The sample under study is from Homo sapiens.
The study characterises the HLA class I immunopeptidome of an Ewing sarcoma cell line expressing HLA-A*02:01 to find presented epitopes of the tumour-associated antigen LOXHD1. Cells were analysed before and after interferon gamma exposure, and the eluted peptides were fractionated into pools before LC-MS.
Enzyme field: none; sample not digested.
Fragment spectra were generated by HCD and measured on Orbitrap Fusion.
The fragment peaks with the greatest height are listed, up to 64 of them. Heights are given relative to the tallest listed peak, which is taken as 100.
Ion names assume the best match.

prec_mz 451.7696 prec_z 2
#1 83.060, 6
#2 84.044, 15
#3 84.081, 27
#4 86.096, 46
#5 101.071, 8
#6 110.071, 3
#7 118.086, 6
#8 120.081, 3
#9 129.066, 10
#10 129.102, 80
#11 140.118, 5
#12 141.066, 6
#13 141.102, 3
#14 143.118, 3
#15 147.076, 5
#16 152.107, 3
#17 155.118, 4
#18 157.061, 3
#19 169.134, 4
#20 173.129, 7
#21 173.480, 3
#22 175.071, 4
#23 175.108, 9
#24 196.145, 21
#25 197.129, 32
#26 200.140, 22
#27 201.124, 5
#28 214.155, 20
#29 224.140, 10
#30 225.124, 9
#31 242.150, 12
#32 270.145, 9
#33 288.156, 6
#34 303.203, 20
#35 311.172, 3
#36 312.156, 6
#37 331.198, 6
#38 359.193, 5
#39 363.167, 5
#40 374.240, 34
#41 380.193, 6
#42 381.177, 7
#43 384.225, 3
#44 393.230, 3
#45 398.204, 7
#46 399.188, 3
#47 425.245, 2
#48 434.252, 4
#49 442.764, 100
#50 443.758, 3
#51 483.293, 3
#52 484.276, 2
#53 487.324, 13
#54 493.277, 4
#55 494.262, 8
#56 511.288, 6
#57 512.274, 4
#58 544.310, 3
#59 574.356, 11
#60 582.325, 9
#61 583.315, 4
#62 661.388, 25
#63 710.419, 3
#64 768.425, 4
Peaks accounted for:
84.044: immonium Q-17
84.081: immonium K-17
86.096: immonium L/I
101.071: a1
118.086: y1
147.076: SS-28 internal
157.061: SS-18 internal
173.129: LS-28 internal
175.071: SS internal
175.108: y2
200.140: AK internal
201.124: LS internal
214.155: a2
224.140: b2-18
225.124: b2-17
242.150: b2
270.145: LSS-18 internal
288.156: LSS internal
303.203: y3
311.172: b3-18
312.156: b3-17
331.198: y7^2+
359.193: SSIA internal
374.240: y4
384.225: b8-18^2+
393.230: b8^2+
398.204: b4-18
399.188: b4-17
442.764: precursor-18^2+
487.324: y5
511.288: b5-18
512.274: b5-17
574.356: y6
582.325: b6-18
583.315: b6-17
661.388: y7
710.419: b7-18
768.425: b8-17
Top candidate: QLSSIAKGV, 99%
PTMs: none | Chemical formula: C39H71N11O13 | Precursor error: +1.5 ppm | Bond coverage: 7 of 8 | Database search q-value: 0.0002 | Source protein: Zinc finger protein ZFPM2 (ZFPM2, Q8WW38) | Location: 1100-1108 | Species: Homo sapiens | Order not fixed by the main ion series: Q1-L2